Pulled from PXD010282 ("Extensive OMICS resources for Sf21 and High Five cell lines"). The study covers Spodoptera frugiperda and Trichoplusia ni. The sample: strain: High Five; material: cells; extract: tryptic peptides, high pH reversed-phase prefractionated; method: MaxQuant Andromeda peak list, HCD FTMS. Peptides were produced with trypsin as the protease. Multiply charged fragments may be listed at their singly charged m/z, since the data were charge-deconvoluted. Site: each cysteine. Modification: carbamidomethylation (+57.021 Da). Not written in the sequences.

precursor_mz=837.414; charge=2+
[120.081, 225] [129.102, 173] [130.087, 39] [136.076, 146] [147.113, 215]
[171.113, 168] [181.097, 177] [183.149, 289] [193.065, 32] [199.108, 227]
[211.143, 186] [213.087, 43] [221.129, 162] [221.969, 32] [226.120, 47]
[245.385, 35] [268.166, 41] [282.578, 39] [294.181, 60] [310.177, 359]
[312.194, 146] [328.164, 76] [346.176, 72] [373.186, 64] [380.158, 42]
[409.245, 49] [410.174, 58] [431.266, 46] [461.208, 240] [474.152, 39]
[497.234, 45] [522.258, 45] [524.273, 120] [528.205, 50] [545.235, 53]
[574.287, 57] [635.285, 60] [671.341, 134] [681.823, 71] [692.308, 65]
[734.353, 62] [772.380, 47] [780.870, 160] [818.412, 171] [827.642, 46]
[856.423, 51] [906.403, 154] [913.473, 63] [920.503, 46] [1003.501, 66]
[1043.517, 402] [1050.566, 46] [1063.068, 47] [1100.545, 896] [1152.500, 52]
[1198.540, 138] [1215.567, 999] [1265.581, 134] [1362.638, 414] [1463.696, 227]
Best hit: LPTFN[Deamidated]GPQFFDVYK
Est. probability: 99%
Modifications: deamidation on N5; Calculated monoisotopic mass: 1672.8137 Da; Matched intensity: 83%; Precursor neutral mass: 1672.813 Da
Annotated peaks:
| m/z | ion |
|---|---|
| 120.081 | imm F |
| 129.102 | y1-H2O |
| 130.087 | y1-NH3 |
| 136.076 | imm Y |
| 147.113 | y1 |
| 171.113 | internal PT-CO |
| 181.097 | internal PT-H2O |
| 183.149 | a2 |
| 199.108 | internal PT |
| 211.143 | b2 |
| 226.120 | internal PQ |
| 294.181 | b3-H2O |
| 310.177 | y2 |
| 312.194 | b3 |
| 328.164 | internal PTF-H2O |
| 346.176 | internal PTF |
| 373.186 | internal PQF |
| 409.245 | y3 |
| 410.174 | internal FFD |
| 522.258 | y8(2+) |
| 524.273 | y4 |
| 574.287 | b5 |
| 635.285 | internal PQFFD |
| 671.341 | y5 |
| 681.823 | y11(2+) |
| 734.353 | internal PQFFDV |
| 780.870 | y13(2+) |
| 818.412 | y6 |
| 856.423 | b8 |
| 1003.501 | b9 |
| 1043.517 | y8 |
| 1100.545 | y9 |
| 1198.540 | y10-NH3 |
| 1215.567 | y10 |
| 1265.581 | b11 |
| 1362.638 | y11 |
| 1463.696 | y12 |